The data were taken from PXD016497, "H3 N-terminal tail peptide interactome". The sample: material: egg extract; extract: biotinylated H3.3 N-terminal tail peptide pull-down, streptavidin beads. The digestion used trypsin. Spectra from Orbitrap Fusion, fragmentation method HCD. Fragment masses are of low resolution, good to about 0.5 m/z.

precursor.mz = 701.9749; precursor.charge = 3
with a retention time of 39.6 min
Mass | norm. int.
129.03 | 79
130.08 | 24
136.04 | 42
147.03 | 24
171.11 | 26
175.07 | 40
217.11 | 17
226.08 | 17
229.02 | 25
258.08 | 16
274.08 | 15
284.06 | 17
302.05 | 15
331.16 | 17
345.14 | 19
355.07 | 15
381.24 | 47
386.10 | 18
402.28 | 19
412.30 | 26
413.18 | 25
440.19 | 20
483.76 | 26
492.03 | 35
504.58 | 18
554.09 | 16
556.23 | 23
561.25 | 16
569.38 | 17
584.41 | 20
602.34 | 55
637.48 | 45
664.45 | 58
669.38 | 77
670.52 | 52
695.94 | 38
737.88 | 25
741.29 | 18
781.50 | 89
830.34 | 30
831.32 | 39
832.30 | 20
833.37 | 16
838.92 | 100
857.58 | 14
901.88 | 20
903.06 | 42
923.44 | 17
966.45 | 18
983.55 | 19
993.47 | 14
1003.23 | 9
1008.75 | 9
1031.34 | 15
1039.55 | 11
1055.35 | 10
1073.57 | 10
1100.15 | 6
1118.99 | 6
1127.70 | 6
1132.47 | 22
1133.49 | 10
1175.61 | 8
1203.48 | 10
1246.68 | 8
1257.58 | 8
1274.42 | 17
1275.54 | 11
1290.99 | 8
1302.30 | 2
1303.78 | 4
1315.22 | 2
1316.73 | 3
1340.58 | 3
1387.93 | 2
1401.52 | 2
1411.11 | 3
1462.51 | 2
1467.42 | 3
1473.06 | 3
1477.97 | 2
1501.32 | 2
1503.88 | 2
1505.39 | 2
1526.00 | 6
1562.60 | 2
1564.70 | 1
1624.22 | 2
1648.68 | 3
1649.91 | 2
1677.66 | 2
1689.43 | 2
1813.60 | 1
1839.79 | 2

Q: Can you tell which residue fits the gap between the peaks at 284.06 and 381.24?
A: Peak-to-peak difference 97.18; matches proline (P), residue mass 97.05.

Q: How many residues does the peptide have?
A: 20 amino acid residues.

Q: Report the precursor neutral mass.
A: The expression (m/z − 1.00728) × 3 evaluates to 2102.903 Da.

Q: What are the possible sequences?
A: TDGVEDNVAATAEGYDDPHK - high, 99%

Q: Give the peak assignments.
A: y1-H2O+ = 129.03 | imm. Y = 136.04 | y1+ = 147.03 | b2+ = 217.11 | b3+ = 274.08 | y2+ = 284.06 | a4+ = 345.14 | b4-H2O+ = 355.07 | y3+ = 381.24 | y11++ = 602.34 | b13++ = 637.48 | parent-H2O+++ = 695.94 | b8+ = 830.34 | y7+ = 831.32 | y7+ isotope = 832.30 | y16-H2O++ = 857.58 | b18-H2O++ = 901.88 | y9+ = 1031.34 | b11-H2O+ = 1055.35 | b11+ = 1073.57 | y10+ = 1132.47 | y10+ isotope = 1133.49 | y11+ = 1203.48 | y12-NH3+ = 1257.58 | y12+ = 1274.42 | y12+ isotope = 1275.54

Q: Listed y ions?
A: y1, y2, y3, y7, y9, y10, y11 and y12.

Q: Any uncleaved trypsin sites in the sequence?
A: No, none.

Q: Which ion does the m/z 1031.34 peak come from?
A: Ion: y9+. m/z: 1031.34. Corresponds to the last 9 residues (AEGYDDPHK), charge 1+.

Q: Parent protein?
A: Heterogeneous nuclear ribonucleoprotein L (hnrnpl.L, A0A1L8F917), residues 27 to 46.